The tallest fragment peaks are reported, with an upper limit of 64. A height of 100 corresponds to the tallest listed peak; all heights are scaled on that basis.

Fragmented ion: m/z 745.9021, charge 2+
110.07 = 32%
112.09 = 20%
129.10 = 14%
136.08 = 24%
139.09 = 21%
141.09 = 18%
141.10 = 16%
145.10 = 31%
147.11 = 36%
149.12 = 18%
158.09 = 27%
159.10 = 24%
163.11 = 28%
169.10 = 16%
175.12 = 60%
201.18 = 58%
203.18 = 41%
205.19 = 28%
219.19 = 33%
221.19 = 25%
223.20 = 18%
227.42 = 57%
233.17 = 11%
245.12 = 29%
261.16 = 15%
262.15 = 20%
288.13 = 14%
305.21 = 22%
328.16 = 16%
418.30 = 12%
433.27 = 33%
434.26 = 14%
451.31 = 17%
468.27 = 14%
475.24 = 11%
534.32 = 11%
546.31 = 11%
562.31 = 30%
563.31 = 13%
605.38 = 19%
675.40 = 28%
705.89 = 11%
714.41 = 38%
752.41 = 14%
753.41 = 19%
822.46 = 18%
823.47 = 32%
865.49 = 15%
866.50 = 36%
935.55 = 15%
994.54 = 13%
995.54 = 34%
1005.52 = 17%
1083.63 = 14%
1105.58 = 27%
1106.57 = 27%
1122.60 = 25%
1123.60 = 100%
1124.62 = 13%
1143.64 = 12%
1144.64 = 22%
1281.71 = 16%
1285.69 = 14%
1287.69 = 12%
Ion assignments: y1 175.12, b1 433.27, b2 562.31, y2-NH3 245.12, b3 675.40, y1-NH3 158.09, immonium R-NH3 112.09, y2 262.15, b4 822.46, y7-CH4SO 865.49, b5 935.55, y6-CH4SO 752.41, a2 534.32
Candidate: [iTRAQ8plex]-QELFLFM[Oxidation]SR
Est. probability: 0.99
Lower-ranked matches: none close
PTMs: an iTRAQ 8-plex tag on the N-terminus and oxidation on M7
Formula: C61[13C]7H107N16[15N]O18S
Error: -0.6 ppm
Explained intensity: 21%
Bond coverage: 7 of 8
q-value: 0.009
Observed mass: 1489.790 Da

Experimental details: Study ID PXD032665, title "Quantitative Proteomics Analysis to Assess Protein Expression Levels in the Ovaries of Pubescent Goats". The biological material was derived from Capra hircus. Sample conditions: strain: Anhui white goat; material: ovary; itraq mix: prepubertal and pubertal ovaries. Proteins were digested with trypsin. Mass spectrometer used: Q Exactive HF.